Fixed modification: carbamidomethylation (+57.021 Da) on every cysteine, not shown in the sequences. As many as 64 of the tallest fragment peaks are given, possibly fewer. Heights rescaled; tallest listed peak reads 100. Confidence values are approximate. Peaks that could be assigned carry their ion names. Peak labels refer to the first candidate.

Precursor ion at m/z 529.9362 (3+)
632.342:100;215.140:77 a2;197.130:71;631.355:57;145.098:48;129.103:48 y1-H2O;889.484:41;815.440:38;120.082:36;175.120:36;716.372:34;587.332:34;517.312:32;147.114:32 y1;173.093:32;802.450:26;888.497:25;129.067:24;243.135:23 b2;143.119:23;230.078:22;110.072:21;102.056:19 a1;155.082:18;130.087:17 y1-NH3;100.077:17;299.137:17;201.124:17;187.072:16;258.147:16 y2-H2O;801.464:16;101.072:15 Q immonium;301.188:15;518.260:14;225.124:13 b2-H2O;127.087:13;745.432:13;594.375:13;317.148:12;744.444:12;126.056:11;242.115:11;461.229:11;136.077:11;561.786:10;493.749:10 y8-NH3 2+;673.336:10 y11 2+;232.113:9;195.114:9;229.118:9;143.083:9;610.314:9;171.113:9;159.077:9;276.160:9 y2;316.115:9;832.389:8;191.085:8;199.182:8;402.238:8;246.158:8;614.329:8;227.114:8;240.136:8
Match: EIDNIQDKNEIEK 90%
Matched intensity: 21%; Bonds covered: 3 of 12; From protein: Uncharacterized protein (CAALFM_C602530CA, Q5AC28); Position in protein: 62-74; Observed mass: 1586.787 Da; Order not fixed by the main ion series: E1-I2, D3-I11

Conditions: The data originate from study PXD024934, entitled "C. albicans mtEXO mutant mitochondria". The sample was sourced from Candida albicans. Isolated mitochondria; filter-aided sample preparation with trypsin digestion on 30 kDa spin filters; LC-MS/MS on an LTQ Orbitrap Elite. Sample conditions: material: isolated mitochondria; extract: FASP trypsin digest. Protease used: trypsin. MS instrument: LTQ Orbitrap Elite | fragmentation: HCD.